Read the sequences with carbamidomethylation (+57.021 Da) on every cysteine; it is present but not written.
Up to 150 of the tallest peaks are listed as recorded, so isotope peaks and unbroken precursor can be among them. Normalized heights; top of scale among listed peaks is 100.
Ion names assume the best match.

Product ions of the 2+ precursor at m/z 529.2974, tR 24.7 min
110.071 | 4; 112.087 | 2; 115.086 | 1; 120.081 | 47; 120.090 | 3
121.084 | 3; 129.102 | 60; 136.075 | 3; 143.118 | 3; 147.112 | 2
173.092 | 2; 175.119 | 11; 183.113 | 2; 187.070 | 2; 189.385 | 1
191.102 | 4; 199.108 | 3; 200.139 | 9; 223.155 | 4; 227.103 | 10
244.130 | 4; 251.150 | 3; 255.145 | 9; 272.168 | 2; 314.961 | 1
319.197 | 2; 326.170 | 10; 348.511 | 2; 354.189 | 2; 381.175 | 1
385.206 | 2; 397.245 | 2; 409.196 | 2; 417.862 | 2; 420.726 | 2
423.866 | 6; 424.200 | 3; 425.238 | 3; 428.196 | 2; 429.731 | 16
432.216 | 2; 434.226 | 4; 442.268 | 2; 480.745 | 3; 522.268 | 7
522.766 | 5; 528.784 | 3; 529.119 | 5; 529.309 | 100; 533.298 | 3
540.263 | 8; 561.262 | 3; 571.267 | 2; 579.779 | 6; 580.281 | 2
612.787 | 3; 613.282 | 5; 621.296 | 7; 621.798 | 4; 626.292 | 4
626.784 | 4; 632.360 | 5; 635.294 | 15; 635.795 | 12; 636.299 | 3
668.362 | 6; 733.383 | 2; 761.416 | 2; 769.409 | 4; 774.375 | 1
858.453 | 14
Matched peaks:
mz,ion
191.102,y(2)
319.197,y(3)
434.226,y(4)
632.360,y(6)
858.453,y(8)
429.731,y(8)(2+)
200.139,b(2)
173.092,y(2)-18
420.726,y(8)-18(2+)
183.113,b(2)-17
ID: AKPEVVDKTA
Confidence in the match: high, 99%
Modified residues: none
Elemental formula: C46H80N12O16
Explained intensity: 12%
Backbone bonds with an ion: 5 of 9
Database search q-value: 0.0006
Protein: 3-ketodihydrosphingosine reductase (Kdsr, Q6GV12)
Position in protein: 323-332
Order taken from the database: A1-K2, P3-E4, T9-A10

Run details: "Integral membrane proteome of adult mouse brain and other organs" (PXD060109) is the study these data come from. Sample from Mus musculus. Sample conditions: genotype: wild type; material: spleen; extract: integral membrane fraction (carbonate-extracted); time: adult. Enzyme used for proteolysis: trypsin.